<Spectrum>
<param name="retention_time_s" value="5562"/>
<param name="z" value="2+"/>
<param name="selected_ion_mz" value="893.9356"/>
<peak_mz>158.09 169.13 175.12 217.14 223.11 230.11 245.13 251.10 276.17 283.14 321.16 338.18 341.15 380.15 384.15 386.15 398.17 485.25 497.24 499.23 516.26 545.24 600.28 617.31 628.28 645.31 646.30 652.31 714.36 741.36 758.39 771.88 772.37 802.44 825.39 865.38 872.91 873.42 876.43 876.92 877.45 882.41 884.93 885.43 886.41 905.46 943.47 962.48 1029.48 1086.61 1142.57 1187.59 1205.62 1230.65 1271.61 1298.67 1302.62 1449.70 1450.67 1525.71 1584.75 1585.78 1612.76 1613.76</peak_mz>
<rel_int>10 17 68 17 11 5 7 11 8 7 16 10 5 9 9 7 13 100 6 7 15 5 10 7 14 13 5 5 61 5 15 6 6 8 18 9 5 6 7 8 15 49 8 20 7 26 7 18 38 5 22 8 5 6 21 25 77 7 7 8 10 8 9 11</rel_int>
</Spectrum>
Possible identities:
* LMDRELFGPQDFYR [confident]
Monoisotopic mass: 1785.8508 Da
Error: +3.2 ppm
Share of listed intensity explained: 77%
Cleavages seen: 11 of 13
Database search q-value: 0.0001
From protein: SHSP domain-containing protein (101736652, A0A8R1WFA8)
Protein positions: 16-29
Protein's organism: Bombyx mori
Order not fixed by the main ion series: L1-M2, P9-Q10
Marked peaks:
175.12  y1 +R
338.18  y2 +Y
485.25  y3 +F
600.28  y4 +D
825.39  y6 +PQ
882.41  y7 +G
1029.48  y8 +F
1142.57  y9 +L
1271.61  y10 +E
714.36  y11++ +R
771.88  y12++ +D
245.13  b2 +LM
516.26  b4 +DR
645.31  b5 +E
758.39  b6 +L
905.46  b7 +F
962.48  b8 +G
1187.59  b10 +PQ
1302.62  b11 +D
1449.70  b12 +F
1612.76  b13 +Y
158.09  y1-NH3
321.16  y2-NH3
865.38  y7-NH3
1525.71  y12-NH3
499.23  b4-NH3
628.28  b5-NH3
741.36  b6-NH3
217.14  a2
617.31  a5
1584.75  a13
884.93  precursor-H2O++
885.43  precursor-NH3++
283.14  internal GPQ
341.15  internal PQD
398.17  internal GPQD
1613.76  b13 isotope

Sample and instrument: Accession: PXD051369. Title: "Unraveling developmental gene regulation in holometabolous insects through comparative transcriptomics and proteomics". Source organism: Bombyx mori. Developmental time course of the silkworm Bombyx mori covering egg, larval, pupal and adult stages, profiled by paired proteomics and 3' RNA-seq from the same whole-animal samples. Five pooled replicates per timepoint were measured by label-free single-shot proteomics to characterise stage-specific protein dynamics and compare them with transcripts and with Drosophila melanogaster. Recorded for this sample: material: whole animal; time: egg, freshly laid (white); stage: egg. Digestion of the proteins employed trypsin. Fragmentation: HCD; instrument: Orbitrap Exploris 480.